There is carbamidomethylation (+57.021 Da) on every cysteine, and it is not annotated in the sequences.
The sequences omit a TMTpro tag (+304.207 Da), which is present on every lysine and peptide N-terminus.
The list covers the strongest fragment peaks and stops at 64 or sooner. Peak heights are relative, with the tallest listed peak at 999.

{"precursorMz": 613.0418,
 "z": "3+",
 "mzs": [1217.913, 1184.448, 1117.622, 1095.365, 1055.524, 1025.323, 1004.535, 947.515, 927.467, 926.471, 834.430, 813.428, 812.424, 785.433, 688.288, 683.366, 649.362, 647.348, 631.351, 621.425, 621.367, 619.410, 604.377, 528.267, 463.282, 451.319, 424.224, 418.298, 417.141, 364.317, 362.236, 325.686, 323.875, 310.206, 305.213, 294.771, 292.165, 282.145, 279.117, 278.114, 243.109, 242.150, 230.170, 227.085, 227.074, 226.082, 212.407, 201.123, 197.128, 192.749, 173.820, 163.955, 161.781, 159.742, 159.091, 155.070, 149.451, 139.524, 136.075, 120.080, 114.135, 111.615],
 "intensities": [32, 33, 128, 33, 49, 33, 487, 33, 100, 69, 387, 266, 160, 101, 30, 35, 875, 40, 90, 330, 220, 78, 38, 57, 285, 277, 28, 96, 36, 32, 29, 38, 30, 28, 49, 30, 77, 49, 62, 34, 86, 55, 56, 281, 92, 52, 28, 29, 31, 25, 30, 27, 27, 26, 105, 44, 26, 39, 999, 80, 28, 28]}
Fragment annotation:
159.091  imm(W)
305.213  tag ion
417.141  WDD internal
418.298  b1
451.319  y1
604.377  b2
621.425  y3
834.430  b4
947.515  b5
1004.535  b6
1117.622  b7
Top candidate: LWDDLGLVGLK (99%)
Modifications: only the fixed ones | Calculated mass: 1836.1006 Da | Cleavages seen: 8 of 10 | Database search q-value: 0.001 | Neutral mass: 1836.104 Da | Stretches of unproven order: G9-L10

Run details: Enzyme: trypsin. The spectra were recorded on Orbitrap Exploris 480. These are deconvoluted peaks, so an ion of higher charge, the precursor included, can appear at its 1+ m/z.